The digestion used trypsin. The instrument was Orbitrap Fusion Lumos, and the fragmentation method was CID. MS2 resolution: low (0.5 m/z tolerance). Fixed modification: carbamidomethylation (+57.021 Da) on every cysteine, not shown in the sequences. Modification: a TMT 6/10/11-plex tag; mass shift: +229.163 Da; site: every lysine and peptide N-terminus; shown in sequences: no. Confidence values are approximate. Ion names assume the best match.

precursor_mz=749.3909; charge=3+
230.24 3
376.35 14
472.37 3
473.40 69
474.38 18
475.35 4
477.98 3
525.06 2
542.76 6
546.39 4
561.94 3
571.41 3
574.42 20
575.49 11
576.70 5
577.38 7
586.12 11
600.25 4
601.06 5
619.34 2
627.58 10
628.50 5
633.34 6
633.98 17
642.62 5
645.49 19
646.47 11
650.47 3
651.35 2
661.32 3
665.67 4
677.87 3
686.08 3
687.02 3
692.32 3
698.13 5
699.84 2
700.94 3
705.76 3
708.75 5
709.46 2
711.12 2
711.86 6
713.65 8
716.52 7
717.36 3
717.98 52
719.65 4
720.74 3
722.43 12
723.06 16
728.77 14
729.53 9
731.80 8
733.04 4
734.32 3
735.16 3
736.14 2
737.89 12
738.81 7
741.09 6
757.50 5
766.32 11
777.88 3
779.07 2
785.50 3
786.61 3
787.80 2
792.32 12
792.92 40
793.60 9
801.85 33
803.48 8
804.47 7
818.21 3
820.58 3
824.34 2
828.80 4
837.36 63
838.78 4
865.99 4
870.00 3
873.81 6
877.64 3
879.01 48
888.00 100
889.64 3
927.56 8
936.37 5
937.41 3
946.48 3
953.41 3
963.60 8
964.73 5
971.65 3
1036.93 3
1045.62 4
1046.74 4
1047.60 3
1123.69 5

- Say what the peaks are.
  y_1 376.35; y_2 473.40; y_3 574.42; y_4 645.49; y_5 716.52; y_6 803.48; y_7 963.60; b_8++ 586.12; b_10++ 722.43; b_11++ 766.32; b_12++ 801.85; b_13++ 837.36; y_6-H2O 785.50; b_3-H2O 571.41; b_10-H2O++ 713.65; y_4 M+1 646.47; y_5 M+1 717.36; y_7 M+1 964.73

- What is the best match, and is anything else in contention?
  IMDHVEESLCSAATPK (99%)

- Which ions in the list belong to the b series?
  b8, b10, b11, b12 and b13.

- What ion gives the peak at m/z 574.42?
  The ion observed at m/z 574.42 is y_3. It represents the last 3 residues (TPK), charge 1+.

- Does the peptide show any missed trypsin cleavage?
  Zero missed sites.